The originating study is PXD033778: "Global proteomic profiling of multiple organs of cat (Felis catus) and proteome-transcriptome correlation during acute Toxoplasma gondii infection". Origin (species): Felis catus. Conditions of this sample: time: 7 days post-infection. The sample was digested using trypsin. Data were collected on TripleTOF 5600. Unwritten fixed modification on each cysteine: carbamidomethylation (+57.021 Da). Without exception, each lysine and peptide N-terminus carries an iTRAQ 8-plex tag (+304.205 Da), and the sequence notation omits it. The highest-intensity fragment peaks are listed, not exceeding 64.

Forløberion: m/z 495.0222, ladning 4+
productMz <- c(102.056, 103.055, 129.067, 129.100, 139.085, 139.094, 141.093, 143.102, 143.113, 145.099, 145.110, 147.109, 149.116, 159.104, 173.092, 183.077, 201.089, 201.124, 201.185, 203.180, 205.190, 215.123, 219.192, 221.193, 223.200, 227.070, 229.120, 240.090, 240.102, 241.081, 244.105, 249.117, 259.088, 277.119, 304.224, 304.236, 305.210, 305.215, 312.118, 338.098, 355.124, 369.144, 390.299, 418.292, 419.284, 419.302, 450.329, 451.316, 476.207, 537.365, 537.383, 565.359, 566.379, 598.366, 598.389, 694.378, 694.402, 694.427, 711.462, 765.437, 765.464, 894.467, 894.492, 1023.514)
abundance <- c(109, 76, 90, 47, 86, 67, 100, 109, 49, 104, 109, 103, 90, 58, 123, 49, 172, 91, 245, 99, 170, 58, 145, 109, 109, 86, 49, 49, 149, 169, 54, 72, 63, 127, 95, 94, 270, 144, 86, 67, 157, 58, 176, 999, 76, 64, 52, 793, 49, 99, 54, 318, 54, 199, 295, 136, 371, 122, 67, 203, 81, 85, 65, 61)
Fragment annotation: 451.316: y1, 711.462: y3, 418.292: b1, 565.359: b2, 694.402: b3, 765.437: b4, 1023.514: b6, 390.299: a1, 537.365: a2, 305.210: cleaved tag
First choice: LFEAEEQDLFK - firm, 99%
Protein match: EH domain-containing protein 1 (MAP4K2, A0ABI8AQW1) | Protein positions: 284-294 | Residues whose order the peaks leave open: Q7-D8, L9-F10